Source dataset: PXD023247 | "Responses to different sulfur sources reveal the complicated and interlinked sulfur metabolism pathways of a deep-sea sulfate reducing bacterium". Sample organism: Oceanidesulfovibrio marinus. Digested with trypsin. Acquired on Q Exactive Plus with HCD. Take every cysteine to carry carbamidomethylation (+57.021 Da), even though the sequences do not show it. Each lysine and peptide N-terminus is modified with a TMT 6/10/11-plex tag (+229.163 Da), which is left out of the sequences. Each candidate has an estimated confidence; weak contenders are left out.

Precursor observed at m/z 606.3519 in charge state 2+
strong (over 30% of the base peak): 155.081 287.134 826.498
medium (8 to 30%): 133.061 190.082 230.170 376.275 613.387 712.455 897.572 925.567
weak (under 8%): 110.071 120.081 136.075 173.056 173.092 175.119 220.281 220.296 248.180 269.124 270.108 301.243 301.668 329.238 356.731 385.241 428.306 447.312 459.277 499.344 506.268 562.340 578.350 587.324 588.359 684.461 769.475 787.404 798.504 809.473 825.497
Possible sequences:
1) VVANVGGVPGN [secure, 99%]
Theoretical neutral mass: 1210.6873 Da; Error: +1.6 ppm; Bond coverage: 10 of 10; Neutral mass: 1210.689 Da
Peak annotations: 133.06 y1, 155.08 internal PG, 173.06 y2-NH3, 190.08 y2, 230.17 tag ion, 269.12 y3-H2O, 270.11 y3-NH3, 287.13 y3, 301.24 a1, 329.24 b1, 428.31 b2, 499.34 b3, 613.39 b4, 684.46 a5, 712.46 b5, 769.48 b6, 798.50 a7, 809.47 b7-NH3, 826.50 b7, 897.57 a8, 925.57 b8